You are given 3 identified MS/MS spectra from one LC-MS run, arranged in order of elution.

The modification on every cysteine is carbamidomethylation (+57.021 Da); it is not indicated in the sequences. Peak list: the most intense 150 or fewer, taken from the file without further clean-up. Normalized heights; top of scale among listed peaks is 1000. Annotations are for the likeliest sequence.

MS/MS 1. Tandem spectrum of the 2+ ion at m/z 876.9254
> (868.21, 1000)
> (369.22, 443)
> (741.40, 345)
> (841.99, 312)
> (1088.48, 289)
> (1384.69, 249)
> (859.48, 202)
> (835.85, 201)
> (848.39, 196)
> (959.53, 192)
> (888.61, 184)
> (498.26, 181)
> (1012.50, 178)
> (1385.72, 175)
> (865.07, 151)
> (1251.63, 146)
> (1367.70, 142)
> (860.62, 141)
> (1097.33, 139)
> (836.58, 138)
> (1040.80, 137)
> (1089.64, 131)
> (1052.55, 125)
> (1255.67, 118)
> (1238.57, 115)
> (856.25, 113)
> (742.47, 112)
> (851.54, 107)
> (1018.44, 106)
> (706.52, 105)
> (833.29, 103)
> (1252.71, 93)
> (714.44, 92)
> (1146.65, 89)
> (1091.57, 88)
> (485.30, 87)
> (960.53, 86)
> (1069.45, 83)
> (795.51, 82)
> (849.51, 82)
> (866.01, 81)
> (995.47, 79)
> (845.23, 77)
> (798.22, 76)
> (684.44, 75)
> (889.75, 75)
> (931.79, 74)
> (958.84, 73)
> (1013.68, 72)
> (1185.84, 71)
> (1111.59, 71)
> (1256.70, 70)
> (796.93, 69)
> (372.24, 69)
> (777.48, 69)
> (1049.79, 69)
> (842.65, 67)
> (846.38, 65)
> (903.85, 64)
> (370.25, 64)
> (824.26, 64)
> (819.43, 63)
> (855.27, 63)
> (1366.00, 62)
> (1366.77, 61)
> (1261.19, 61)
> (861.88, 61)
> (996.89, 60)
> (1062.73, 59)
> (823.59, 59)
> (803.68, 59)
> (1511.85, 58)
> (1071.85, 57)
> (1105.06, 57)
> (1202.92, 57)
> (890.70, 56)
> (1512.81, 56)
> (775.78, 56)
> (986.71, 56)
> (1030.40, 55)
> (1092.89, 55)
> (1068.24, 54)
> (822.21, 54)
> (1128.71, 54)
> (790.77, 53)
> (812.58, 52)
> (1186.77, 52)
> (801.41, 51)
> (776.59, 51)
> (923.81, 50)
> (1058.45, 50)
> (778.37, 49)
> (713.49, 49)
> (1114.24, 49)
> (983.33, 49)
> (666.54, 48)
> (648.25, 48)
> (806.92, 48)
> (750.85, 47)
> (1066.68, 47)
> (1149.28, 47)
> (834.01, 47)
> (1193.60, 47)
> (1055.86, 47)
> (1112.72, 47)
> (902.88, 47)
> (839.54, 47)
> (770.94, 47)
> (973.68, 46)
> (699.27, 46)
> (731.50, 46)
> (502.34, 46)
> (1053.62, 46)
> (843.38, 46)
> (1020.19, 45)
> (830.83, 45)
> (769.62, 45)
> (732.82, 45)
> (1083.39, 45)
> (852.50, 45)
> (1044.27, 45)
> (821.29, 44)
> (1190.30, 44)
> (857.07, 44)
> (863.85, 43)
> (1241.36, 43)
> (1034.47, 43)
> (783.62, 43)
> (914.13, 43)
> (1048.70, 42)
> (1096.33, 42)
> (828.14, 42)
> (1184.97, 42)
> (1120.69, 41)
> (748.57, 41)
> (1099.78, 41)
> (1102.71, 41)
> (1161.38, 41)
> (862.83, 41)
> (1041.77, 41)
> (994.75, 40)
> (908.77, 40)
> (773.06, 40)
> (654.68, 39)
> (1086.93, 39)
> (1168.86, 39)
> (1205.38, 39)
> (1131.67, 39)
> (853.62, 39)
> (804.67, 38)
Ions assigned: 369.22 (y3) | 370.25 (y3 isotope) | 372.24 (b3-NH3) | 485.30 (b4-NH3) | 498.26 (y4) | 502.34 (b4) | 648.25 (b5-NH3) | 684.44 (y5) | 741.40 (y6) | 742.47 (y6 isotope) | 777.48 (b6-NH3) | 848.39 (b7-NH3) | 849.51 (b7-NH3 isotope) | 868.21 (precursor-H2O++) | 888.61 (y7) | 889.75 (y7 isotope) | 959.53 (y8) | 960.53 (y8 isotope) | 995.47 (b8-NH3) | 1012.50 (b8) | 1013.68 (b8 isotope) | 1052.55 (b9-NH3) | 1053.62 (b9-NH3 isotope) | 1069.45 (b9) | 1088.48 (y9) | 1089.64 (y9 isotope) | 1238.57 (b10-NH3) | 1251.63 (y10) | 1252.71 (y10 isotope) | 1255.67 (b10) | 1256.70 (b10 isotope) | 1367.70 (b11-NH3) | 1384.69 (b11) | 1385.72 (b11 isotope)
Sequence: QIM[+15.9949]IYEAFGWEPPR
How sure: near certain, 99%
Modified residues: oxidation on M3
Chemical formula: C82H117N19O22S
Explained intensity: 43%
Residues the ladder does not order: Q1-I4, P12-R14

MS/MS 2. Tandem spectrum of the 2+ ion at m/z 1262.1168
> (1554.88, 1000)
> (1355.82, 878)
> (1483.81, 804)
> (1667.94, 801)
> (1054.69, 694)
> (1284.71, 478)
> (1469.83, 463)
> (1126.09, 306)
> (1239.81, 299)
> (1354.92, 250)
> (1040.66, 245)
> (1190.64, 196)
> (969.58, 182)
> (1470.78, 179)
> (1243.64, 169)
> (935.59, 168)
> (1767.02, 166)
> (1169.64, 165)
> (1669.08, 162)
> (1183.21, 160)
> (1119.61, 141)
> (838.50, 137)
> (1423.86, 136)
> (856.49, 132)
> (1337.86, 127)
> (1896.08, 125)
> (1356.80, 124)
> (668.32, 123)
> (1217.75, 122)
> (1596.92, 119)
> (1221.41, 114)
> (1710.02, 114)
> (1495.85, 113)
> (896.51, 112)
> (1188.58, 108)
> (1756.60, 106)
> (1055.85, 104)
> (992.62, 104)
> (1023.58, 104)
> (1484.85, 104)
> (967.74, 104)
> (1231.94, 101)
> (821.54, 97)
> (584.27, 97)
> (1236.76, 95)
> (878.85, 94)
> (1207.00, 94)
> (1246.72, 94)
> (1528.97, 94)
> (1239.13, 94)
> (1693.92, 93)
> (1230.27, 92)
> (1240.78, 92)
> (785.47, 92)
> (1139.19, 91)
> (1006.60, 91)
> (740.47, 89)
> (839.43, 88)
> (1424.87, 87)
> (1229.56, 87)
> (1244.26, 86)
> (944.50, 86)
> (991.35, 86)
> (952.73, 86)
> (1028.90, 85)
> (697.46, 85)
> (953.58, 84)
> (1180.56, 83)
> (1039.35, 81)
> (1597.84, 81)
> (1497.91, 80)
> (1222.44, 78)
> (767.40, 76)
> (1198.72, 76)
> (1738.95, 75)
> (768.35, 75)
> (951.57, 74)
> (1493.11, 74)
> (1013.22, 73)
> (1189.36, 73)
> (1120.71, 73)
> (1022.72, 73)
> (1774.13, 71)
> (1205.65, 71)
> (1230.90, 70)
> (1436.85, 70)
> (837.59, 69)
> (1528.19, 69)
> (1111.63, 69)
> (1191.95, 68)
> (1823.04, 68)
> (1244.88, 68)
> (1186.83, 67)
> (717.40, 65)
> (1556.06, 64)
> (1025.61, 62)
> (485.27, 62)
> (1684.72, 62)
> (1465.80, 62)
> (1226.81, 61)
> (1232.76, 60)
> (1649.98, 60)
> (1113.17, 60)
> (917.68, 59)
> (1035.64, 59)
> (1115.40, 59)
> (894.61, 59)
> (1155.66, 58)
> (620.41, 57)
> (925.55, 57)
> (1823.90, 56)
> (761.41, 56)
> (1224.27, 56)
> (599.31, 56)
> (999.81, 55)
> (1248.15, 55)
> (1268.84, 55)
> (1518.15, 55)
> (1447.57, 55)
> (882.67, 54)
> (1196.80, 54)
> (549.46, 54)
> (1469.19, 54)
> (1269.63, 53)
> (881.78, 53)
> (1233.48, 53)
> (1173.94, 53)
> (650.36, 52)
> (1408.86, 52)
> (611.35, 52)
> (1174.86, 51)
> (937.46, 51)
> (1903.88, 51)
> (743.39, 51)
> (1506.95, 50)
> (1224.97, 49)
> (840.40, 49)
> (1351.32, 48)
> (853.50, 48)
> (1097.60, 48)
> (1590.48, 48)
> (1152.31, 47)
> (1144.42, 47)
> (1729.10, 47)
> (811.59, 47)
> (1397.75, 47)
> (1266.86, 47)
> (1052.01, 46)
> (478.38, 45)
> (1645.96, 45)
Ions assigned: 478.38 (y4) | 549.46 (y5) | 611.35 (b6-NH3) | 740.47 (b7-NH3) | 838.50 (b8-H2O) | 856.49 (b8) | 896.51 (y8) | 951.57 (b9-H2O) | 952.73 (b18++ or b9-NH3) | 967.74 (y9) | 969.58 (b9) | 1022.72 (b10-H2O) | 1023.58 (b10-NH3) | 1040.66 (b10) | 1054.69 (y10) | 1055.85 (y10 isotope) | 1126.09 (y21++) | 1169.64 (y11) | 1183.21 (y22++) | 1239.81 (b12) | 1240.78 (b12 isotope) | 1284.71 (y12) | 1355.82 (y13) | 1356.80 (y13 isotope) | 1465.80 (y14-H2O) | 1469.83 (b14) | 1470.78 (b14 isotope) | 1483.81 (y14) | 1484.85 (y14 isotope) | 1554.88 (y15) | 1556.06 (y15 isotope) | 1649.98 (y16-H2O) | 1667.94 (y16) | 1669.08 (y16 isotope) | 1738.95 (b17-H2O) | 1767.02 (y17) | 1896.08 (y18) | 1903.88 (b18)
Sequence: ASNPEEEVIAKADDSAEFAALAFK
How sure: near certain, 99%
Modified residues: none
Chemical formula: C111H171N27O40
Explained intensity: 51%
Residues the ladder does not order: A1-S2, P4-E6, E17-F18, L21-K24

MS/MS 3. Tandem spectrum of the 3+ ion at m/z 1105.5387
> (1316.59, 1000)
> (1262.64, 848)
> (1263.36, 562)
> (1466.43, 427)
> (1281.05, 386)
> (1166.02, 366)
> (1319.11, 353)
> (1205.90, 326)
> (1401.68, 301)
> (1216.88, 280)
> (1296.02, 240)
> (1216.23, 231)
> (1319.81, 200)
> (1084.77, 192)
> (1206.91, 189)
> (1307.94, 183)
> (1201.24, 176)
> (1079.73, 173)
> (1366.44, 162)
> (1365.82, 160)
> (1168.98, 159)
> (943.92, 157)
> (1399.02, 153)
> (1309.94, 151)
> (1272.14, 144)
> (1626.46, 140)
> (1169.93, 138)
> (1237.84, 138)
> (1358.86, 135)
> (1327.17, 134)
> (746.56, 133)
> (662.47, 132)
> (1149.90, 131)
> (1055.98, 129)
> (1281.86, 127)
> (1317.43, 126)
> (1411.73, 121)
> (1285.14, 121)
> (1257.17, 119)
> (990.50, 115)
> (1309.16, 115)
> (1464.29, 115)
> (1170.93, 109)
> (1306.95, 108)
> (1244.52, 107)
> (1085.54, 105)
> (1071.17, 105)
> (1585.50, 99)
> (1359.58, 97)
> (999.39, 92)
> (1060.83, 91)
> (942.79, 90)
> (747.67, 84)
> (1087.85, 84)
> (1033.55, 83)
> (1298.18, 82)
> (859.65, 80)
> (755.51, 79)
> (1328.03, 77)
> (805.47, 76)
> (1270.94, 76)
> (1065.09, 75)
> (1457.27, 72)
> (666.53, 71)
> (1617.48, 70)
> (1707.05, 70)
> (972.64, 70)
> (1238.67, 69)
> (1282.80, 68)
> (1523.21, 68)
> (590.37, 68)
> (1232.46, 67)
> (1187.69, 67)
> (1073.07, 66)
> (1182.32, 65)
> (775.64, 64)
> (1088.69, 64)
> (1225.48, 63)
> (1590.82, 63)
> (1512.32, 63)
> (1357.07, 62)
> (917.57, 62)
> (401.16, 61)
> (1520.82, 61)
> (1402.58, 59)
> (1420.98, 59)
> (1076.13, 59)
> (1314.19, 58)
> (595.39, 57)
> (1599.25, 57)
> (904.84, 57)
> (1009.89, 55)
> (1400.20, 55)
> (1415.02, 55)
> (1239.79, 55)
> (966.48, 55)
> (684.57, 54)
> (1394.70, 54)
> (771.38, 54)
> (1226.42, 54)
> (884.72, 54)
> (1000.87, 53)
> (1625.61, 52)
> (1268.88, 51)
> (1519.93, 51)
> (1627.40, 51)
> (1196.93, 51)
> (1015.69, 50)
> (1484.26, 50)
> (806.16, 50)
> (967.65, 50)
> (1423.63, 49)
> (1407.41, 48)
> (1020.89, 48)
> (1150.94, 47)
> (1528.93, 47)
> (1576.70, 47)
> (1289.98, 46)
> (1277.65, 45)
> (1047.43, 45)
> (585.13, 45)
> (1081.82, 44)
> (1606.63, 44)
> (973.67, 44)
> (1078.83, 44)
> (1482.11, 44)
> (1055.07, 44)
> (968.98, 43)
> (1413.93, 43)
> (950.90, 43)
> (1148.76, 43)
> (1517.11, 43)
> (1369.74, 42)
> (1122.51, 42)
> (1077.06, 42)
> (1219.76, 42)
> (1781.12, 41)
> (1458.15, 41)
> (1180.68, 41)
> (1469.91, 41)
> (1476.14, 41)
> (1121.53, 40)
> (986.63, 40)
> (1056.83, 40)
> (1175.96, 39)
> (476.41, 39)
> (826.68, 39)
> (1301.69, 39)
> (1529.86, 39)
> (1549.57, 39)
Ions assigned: 476.41 (y4) | 662.47 (y6) | 684.57 (b7) | 775.64 (y7) | 884.72 (b9) | 904.84 (y8) | 943.92 (y16++) | 999.39 (b18++) | 1033.55 (y9) | 1055.98 (b19++ or y18-H2O++) | 1148.76 (y10) | 1166.02 (y20++) | 1205.90 (y11) | 1206.91 (y11 isotope) | 1216.23 (y21++) | 1281.05 (y22++) | 1316.59 (y23++) | 1319.11 (y12) | 1327.17 (b24++) | 1365.82 (y24++) | 1482.11 (y13)
Sequence: ASLIEAVAETSDELM[+15.9949]EKYLGDEEISVSELK
How sure: near certain, 99%
Modified residues: oxidation on M15
Chemical formula: C142H232N32O56S
Explained intensity: 25%
Residues the ladder does not order: A1-A6, S11-L14, M15-K17, S25-V26, S27-K30

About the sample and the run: Taxonomy: Staphylococcus aureus subsp. aureus str. Newman. Sample conditions: strain: Newman; material: cells; medium: chemically defined medium without methionine; treatment: methionine addition after methionine deprivation; dose: 10 mM methionine; time: 60 min after methionine addition; method: Orbitrap Elite, label-free. The protease here was trypsin. Fragmentation = CID. Low-resolution MS/MS; allow 0.5 m/z on fragment masses.